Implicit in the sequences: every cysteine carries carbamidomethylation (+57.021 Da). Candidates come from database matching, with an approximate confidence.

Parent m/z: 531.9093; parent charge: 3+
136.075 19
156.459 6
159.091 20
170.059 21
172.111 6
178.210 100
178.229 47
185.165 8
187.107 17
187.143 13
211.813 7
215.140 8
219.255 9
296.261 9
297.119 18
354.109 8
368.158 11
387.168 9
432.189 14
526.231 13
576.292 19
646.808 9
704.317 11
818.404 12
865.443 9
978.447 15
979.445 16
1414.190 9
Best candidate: WDSNICELHYTR
Match confidence: very likely, 90%
Mods: only the fixed ones; Formula: C69H100N20O22S; Calculated monoisotopic mass: 1592.7042 Da; Precursor mass error: +1.2 ppm; Matched intensity: 29%; Bond coverage: 5 of 11; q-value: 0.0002; Protein match: E3 ubiquitin-protein ligase RNF213 (RNF213, Q63HN8); Residues: 413-424; Taxon: Homo sapiens
Labelled peaks: 136.075 -> imm Y | 159.091 -> imm W | 526.231 -> p-NH3(3+) | 576.292 -> y4 | 646.808 -> y10(2+) | 704.317 -> y11(2+) | 818.404 -> y6 | 978.447 -> y7 | 979.445 -> y7 isotope

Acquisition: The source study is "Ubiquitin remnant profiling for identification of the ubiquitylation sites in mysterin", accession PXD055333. The sample derives from Homo sapiens. Proteins were digested with trypsin. Recorded with HCD fragmentation (instrument: Orbitrap Fusion Lumos).